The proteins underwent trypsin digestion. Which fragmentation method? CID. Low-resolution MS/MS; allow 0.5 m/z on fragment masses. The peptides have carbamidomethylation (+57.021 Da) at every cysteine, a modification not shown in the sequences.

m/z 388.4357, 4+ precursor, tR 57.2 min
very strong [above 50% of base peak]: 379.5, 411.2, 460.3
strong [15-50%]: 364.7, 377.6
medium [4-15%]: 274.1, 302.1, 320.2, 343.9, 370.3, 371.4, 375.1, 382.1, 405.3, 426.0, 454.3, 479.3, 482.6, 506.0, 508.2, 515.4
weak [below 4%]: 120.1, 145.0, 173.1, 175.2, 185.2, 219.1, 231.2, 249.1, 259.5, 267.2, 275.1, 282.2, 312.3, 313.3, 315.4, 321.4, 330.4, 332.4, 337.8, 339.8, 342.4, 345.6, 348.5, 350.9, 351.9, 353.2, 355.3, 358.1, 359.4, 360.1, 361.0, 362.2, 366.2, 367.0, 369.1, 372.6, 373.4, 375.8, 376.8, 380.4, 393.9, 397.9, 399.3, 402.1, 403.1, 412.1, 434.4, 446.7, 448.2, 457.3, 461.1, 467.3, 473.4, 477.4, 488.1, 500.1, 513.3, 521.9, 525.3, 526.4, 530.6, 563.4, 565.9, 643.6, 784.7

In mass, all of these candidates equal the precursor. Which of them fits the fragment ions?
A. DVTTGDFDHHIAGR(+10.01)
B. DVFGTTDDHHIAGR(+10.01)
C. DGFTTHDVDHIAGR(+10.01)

Answer: C, DGFTTHDVDHIAGR(+10.01). Ion matches (b and y): 11 for A, 9 for B and 20 for C.

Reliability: 0.99
Peak identities: 313.3 (y3), 446.7 (y8++), 515.4 (y9++), 565.9 (y10++), 377.6 (y10+++), 411.2 (y11+++), 460.3 (y12+++), 479.3 (y13+++), 173.1 (b2), 320.2 (b3), 405.3 (y11-H2O+++), 302.1 (b3-H2O), 403.1 (b4-H2O), 120.1 (F immonium)